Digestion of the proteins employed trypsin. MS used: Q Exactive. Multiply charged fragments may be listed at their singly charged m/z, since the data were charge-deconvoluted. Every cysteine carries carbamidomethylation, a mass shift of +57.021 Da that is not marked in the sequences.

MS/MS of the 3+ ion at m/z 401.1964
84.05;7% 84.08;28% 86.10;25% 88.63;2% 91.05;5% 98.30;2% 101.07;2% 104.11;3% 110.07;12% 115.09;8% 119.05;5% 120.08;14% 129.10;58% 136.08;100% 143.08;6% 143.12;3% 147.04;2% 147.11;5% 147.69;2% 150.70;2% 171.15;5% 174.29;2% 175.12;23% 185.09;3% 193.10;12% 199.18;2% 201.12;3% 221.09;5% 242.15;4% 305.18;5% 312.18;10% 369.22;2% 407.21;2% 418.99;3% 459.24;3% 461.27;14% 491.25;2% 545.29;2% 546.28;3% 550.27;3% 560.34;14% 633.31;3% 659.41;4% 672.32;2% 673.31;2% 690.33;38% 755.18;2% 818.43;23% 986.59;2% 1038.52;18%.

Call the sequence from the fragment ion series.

Precursor m/z 401.1964 at 3+ works out to 1200.567 Da neutral mass.

The y series is read from the C-terminus and starts from water plus a proton (19.018):
y1 175.12: +156.10 = R
y2 312.18: +137.06 = H
y3 459.24: +147.06 = F
y4 546.28: +87.04 = S
y5 633.31: +87.03 = S
y6 690.33: +57.02 = G
y7 818.43: +128.10 = K
y9 1038.52: +220.09 = a gap that fits G + Y (order open)
From the last y ion up to MH+: 163.05 = Y

That gives Y(220.09 Da)KGSSFHR; these steps do not settle the rest.

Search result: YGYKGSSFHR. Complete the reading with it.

- GY: calculated 220.085, observed 220.09
Its calculated mass is 1200.568 Da, and the precursor gives 1200.567.

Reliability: very high
Peak labels:
  175.12 y1
  312.18 y2
  459.24 y3
  546.28 y4
  633.31 y5
  690.33 y6
  818.43 y7
  491.25 y8++
  1038.52 y9
  221.09 b2
  672.32 y6-H2O
  673.31 y6-NH3
  193.10 a2
  84.08 K-NH3 immonium
  110.07 H immonium
  120.08 F immonium
  136.08 Y immonium